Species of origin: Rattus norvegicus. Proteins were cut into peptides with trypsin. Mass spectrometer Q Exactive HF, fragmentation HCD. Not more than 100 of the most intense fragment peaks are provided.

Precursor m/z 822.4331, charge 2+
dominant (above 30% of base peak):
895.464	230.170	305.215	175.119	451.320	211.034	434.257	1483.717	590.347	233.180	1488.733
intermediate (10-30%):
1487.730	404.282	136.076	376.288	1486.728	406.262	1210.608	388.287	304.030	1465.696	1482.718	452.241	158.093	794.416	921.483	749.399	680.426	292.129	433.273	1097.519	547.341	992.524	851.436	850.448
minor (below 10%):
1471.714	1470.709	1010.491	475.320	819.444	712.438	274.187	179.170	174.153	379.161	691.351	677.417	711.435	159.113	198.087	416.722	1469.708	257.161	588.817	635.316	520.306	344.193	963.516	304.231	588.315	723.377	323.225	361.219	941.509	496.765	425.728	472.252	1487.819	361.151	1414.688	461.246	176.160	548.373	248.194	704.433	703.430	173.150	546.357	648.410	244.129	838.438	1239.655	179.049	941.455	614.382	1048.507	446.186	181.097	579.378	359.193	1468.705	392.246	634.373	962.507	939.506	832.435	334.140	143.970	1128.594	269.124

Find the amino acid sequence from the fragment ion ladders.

Converting the precursor at m/z 822.4331 (2+) to neutral mass gives 1642.852 Da.

The y ladder begins at 19.018 (water plus a proton) and is read from the C-terminus:
y1 175.119: +156.101 = R
y2 274.187: +99.068 = V
y3 361.219: +87.032 = S
y(n) 723.377: +362.158 = a gap of unknown composition
y(n) 794.416: +71.039 = A
y(n) 895.464: +101.048 = T
y(n) 1010.491: +115.027 = D
y(n) 1097.519: +87.028 = S
y(n) 1210.608: +113.089 = L/I
Delta mass, final y ion to intact peptide (MH+): 433.25 = E with the terminal +304.21

From a start of one proton (1.007), the b ions read from the N-terminal end:
b1 434.257: +433.250 = E with the terminal +304.21
b2 547.341: +113.084 = L/I
b3 634.373: +87.032 = S
b4 749.399: +115.026 = D
b5 850.448: +101.049 = T
b6 921.483: +71.035 = A
b7 992.524: +71.041 = A

Given the precursor mass, the b ion at 992.524 and the y ion at 361.219 break bonds that are 291.12 apart: a mass that would fit Q + Y

Result: [TMTpro]-ELSDTAA[291.12 Da]SVR, incomplete where a mass is shown. L stands for leucine or isoleucine, which have the same mass.

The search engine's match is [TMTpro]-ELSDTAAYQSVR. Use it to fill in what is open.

291.12 = YQ (calculated 291.122)
The peptide's calculated mass is 1642.849 Da.

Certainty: 0.99
Ions assigned:
175.12 → y1
274.19 → y2
361.22 → y3
723.38 → y6
794.42 → y7
895.46 → y8
1010.49 → y9
1097.52 → y10
1210.61 → y11
434.26 → b1
547.34 → b2
634.37 → b3
749.40 → b4
850.45 → b5
921.48 → b6
992.52 → b7
158.09 → y1-NH3
257.16 → y2-NH3
344.19 → y3-NH3
472.25 → y4-NH3
635.32 → y5-NH3
832.44 → b5-H2O
406.26 → a1
244.13 → int(TAA)
361.15 → int(YQS-H2O)
379.16 → int(YQS)
136.08 → imm(Y)
305.22 → cleaved tag